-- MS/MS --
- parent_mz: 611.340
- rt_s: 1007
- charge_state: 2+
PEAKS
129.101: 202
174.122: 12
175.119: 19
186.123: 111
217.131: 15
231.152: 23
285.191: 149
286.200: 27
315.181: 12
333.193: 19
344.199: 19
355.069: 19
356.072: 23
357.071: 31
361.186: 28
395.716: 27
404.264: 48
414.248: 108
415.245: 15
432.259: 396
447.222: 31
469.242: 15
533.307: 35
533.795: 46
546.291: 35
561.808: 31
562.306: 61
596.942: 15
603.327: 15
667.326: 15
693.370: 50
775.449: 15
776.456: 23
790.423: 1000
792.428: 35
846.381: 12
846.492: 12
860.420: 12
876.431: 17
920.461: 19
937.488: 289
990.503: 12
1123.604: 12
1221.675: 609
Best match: VGKFPFVANSR (0.99)
PTMs: none
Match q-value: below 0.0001
Measured neutral mass: 1220.665 Da
Residues the ladder does not order: G2-K3, N9-S10
Fragment ions: 129.10 = a2, 175.12 = y1, 186.12 = int GK, 285.19 = b3, 333.19 = int GKF, 344.20 = int PFV, 395.72 = y7^2, 404.26 = a4, 414.25 = b4-H2O, 432.26 = b4, 447.22 = y4, 469.24 = y8^2, 546.29 = y5, 561.81 = y10^2, 693.37 = y6, 775.45 = b7, 790.42 = y7, 846.49 = b8, 920.46 = y8-NH3, 937.49 = y8, 1221.68 = precursor

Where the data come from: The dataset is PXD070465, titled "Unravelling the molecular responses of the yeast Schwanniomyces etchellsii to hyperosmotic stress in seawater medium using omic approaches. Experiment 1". The sample: organism: Schwanniomyces etchellsii; strain: CECT 11406; material: yeast cells. The digestion used trypsin. The instrument used was TripleTOF 6600+.